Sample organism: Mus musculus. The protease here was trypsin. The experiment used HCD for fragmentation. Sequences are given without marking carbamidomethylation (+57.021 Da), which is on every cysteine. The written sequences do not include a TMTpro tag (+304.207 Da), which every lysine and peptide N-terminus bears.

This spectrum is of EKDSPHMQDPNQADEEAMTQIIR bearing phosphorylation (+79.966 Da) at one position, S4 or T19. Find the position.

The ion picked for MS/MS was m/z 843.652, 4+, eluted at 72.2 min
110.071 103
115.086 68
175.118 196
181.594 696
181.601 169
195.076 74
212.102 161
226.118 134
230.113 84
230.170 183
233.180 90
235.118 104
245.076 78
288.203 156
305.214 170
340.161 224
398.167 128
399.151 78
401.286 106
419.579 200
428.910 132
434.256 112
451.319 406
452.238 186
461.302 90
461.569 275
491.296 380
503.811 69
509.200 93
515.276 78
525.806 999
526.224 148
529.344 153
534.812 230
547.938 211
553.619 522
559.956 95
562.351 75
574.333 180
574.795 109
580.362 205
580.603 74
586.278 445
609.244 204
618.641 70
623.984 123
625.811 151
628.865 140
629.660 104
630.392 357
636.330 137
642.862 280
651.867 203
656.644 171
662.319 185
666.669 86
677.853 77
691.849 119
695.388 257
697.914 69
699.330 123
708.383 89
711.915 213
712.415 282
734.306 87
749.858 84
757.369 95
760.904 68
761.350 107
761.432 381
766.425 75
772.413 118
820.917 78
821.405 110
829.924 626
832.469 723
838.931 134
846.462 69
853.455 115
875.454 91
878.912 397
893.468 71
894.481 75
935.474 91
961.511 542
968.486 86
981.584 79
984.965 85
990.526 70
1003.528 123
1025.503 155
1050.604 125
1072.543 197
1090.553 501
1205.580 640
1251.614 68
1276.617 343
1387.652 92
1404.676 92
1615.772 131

Result: site S4, EKDS(ph)PHMQDPNQADEEAMTQIIR. The observation of y7 at 832.469, y8 at 961.511 and y10 at 1205.580 is consistent with S4 and inconsistent with T19.

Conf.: 0.99
Fragment matches: 110.071 is immonium H, 175.118 is y1, 212.102 is PN internal, 230.113 is TQ internal, 235.118 is PH internal, 245.076 is DE internal, 288.203 is y2, 305.214 is whole tag, 340.161 is PNQ internal, 401.286 is y3, 434.256 is b1, 461.569 is b6(3+), 491.296 is b3(2+), 525.806 is b4-H3PO4(2+), 526.224 is PNQAD internal, 529.344 is y4, 547.938 is b8(3+), 574.333 is b5-H3PO4(2+), 574.795 is b4(2+), 586.278 is b9(3+), 609.244 is PHMQD internal, 630.392 is y5, 642.862 is b6-H3PO4(2+), 656.644 is b11(3+), 691.849 is b6(2+), 699.330 is b12(3+), 708.383 is b7-H3PO4(2+), 757.369 is b7(2+), 761.350 is b14(3+), 761.432 is y6, 772.413 is b8-H3PO4(2+), 821.405 is b8(2+), 829.924 is b9-H3PO4(2+), 832.469 is y7, 878.912 is b9(2+), 935.474 is b11-H3PO4(2+), 961.511 is y8, 981.584 is b3, 1050.604 is b4-H3PO4, 1072.543 is y9-H2O, 1090.553 is y9, 1205.580 is y10, 1276.617 is y11, 1387.652 is y12-NH3, 1404.676 is y12, 1615.772 is y14